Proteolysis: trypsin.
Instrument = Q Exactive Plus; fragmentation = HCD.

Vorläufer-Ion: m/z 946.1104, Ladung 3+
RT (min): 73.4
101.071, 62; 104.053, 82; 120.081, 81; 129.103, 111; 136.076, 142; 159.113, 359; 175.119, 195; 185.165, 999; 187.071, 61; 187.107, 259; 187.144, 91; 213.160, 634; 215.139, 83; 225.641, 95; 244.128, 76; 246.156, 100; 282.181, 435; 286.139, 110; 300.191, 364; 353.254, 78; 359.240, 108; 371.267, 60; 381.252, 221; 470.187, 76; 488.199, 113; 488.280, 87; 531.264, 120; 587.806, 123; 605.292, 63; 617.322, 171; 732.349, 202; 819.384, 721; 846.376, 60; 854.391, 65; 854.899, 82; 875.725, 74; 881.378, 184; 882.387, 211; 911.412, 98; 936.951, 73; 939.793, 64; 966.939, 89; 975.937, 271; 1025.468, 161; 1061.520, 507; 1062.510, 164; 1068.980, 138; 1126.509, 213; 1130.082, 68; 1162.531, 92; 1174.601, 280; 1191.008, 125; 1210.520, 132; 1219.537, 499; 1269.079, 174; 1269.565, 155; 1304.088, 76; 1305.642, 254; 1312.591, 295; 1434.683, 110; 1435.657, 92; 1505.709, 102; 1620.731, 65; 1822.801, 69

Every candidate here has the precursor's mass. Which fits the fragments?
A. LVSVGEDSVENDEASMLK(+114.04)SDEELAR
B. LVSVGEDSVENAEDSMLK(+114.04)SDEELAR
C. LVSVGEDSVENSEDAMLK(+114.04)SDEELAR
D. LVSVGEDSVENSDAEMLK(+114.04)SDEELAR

D; LVSVGEDSVENSDAEMLK(+114.04)SDEELAR. The b and y ion matches total 24 for A, 24 for B, 25 for C and 27 for D.

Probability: 99%
Marked peaks:
- Imm-M, 104.053
- internal VS-CO, 159.113
- y1, 175.119
- a2, 185.165
- internal GE, 187.071
- internal VS, 187.107
- b2, 213.160
- internal SVG, 244.128
- y2, 246.156
- b3-H2O, 282.181
- internal VGE, 286.139
- b3, 300.191
- y3, 359.240
- b4-H2O, 381.252
- y4, 488.280
- y8 2+, 531.264
- y9 2+, 587.806
- y5, 617.322
- y6, 732.349
- y7, 819.384
- y22 3+, 846.376
- y14 2+, 854.391
- y14 2+ iso1, 854.899
- y15 2+, 911.412
- y16-H2O 2+, 966.939
- y16 2+, 975.937
- y17 2+, 1025.468
- y8, 1061.520
- y18 2+, 1068.980
- y19 2+, 1126.509
- y9, 1174.601
- y20 2+, 1191.008
- y21-H2O 2+, 1210.520
- y21 2+, 1219.537
- y22 2+, 1269.079
- y23-NH3 2+, 1304.088
- y10, 1305.642
- y23 2+, 1312.591
- y11, 1434.683
- y12, 1505.709
- y13, 1620.731